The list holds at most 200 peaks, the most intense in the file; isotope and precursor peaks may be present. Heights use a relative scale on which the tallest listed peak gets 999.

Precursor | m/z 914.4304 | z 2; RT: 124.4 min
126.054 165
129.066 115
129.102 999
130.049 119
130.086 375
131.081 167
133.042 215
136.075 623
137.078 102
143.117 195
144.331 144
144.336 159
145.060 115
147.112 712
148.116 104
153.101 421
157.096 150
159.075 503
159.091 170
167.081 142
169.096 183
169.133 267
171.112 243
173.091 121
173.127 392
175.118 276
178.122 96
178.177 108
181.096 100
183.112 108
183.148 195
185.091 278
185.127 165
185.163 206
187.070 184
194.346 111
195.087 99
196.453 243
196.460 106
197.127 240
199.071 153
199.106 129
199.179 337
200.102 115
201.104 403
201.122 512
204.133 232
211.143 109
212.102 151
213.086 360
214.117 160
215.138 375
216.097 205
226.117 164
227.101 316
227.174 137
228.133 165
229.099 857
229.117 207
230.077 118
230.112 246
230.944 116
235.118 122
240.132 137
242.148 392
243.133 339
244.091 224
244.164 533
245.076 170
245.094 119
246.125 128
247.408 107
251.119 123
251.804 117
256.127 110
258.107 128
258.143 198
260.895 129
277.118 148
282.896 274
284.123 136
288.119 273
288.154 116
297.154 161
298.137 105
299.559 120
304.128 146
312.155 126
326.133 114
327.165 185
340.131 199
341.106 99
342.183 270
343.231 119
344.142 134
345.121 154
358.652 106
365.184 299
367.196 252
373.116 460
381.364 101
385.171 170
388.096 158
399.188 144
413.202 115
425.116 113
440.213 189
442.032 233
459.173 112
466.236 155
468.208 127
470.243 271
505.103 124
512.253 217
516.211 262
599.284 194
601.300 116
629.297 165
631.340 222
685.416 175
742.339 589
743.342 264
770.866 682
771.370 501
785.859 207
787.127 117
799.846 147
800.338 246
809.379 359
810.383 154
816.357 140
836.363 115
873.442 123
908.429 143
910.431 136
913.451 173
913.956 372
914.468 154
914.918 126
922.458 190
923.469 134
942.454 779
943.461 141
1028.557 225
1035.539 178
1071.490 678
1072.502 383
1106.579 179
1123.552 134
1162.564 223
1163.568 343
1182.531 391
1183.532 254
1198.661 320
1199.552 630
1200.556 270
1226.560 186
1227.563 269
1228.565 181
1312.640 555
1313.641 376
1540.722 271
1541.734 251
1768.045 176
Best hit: TGEPMLQESITEFSMK
Estimated probability: 0.99
Alternatives: none
Mods: none | Elemental formula: C78H126N18O28S2 | Matched intensity: 32% | Backbone bonds with an ion: 11 of 15 | Residues whose order the peaks leave open: T1-G2, S9-I10, T11-E12, S14-M15
Identified fragments: y1 = 147.112, y3 = 365.184, y4 = 512.253, y6 = 742.339, y8 = 942.454, y9 = 1071.490, y10 = 1199.552, y11 = 1312.640, y13 = 1540.722, y13^2 = 770.866, b2 = 159.075, b3 = 288.119, b4 = 385.171, b5 = 516.211, b6 = 629.297, y1-18 = 129.102, y1-17 = 130.086, y10-17 = 1182.531, a2 = 131.081, a6 = 601.300, int(GEP) = 284.123, int(PML) = 342.183, int(PMLQ) = 470.243, int(PMLQE) = 599.284, y1 isotope = 148.116, y6 isotope = 743.342, y13^2 isotope = 771.370, y8 isotope = 943.461, y9 isotope = 1072.502, y10-17 isotope = 1183.532, y10 isotope = 1200.556, y11 isotope = 1313.641, y13 isotope = 1541.734

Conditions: Species sampled: Sparus aurata. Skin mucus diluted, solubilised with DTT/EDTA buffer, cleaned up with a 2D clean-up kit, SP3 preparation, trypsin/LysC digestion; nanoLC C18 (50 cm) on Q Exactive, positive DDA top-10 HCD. Recorded for this sample: material: skin mucus; treatment: hypoxia. Digested with trypsin. These spectra were measured on Q Exactive.